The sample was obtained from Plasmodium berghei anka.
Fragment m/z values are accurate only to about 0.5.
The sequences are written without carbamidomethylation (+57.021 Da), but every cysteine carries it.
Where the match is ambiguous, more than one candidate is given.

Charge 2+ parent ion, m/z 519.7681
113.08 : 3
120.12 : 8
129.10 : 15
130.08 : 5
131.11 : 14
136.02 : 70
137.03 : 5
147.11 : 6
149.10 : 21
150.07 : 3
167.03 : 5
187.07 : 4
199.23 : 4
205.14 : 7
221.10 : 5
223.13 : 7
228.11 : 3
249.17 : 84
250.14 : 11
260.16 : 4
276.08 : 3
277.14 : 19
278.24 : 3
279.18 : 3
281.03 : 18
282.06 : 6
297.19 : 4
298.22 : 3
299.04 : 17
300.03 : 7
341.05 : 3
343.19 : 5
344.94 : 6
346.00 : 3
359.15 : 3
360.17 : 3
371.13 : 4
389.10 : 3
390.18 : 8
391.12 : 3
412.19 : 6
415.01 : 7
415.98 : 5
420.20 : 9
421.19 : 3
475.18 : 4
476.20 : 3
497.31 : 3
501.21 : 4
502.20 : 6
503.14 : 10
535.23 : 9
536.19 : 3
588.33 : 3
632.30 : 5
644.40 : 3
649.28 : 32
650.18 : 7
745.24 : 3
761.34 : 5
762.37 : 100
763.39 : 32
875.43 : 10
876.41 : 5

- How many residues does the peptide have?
  The peptide is 8 residues long.

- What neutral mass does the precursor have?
  It is 1037.522 Da, since (m/z − 1.00728) × 2 gives that value.

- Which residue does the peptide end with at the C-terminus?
  K = lysine.

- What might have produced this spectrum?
  YIINDCLK
How sure: 99%
Not ruled out: none

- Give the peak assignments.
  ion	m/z
y1-18	129.10
y1	147.11
a2	249.17
y2	260.16
b2	277.14
b3	390.18
b3 M+1	391.12
y3	420.20
y3 M+1	421.19
y4	535.23
y4 M+1	536.19
y5-17	632.30
y5	649.28
y5 M+1	650.18
b6-18	761.34
y6	762.37
y6 M+1	763.39
y7	875.43
y7 M+1	876.41

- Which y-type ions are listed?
  y1, y2, y3, y4, y5, y6 and y7.

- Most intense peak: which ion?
  m/z 762.37 is due to y6, that is, the last 6 residues (INDCLK), charge 1+.